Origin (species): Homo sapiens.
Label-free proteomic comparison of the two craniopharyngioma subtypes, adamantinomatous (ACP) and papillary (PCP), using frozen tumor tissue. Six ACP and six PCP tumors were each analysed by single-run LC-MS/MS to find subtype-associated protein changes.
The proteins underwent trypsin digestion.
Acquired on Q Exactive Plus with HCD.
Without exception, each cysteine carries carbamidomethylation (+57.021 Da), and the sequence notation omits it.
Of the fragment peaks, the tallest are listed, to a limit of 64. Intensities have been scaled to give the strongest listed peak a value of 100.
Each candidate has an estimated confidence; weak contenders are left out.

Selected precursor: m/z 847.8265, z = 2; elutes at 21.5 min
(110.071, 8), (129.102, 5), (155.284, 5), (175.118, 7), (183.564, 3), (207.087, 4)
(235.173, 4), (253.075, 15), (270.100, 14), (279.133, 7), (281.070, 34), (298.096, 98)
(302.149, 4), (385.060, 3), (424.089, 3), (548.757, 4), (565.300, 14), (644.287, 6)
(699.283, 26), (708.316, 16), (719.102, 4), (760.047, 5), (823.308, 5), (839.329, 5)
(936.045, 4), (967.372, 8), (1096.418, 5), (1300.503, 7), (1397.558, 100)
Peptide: CHPGFEGSACQCER, probability 0.90
Modified residues: only the fixed ones
Chemical formula: C66H99N23O24S3
Theoretical neutral mass: 1693.6395 Da
Share of listed intensity explained: 65%
Cleavages seen: 5 of 13
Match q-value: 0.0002
Peaks accounted for: {"175.118": "y_1", "967.372": "y_8", "1096.418": "y_9", "1300.503": "y_11", "1397.558": "y_12", "699.283": "y_12++", "298.096": "b_2", "270.100": "a_2", "302.149": "int. PGF", "110.071": "Imm-H"}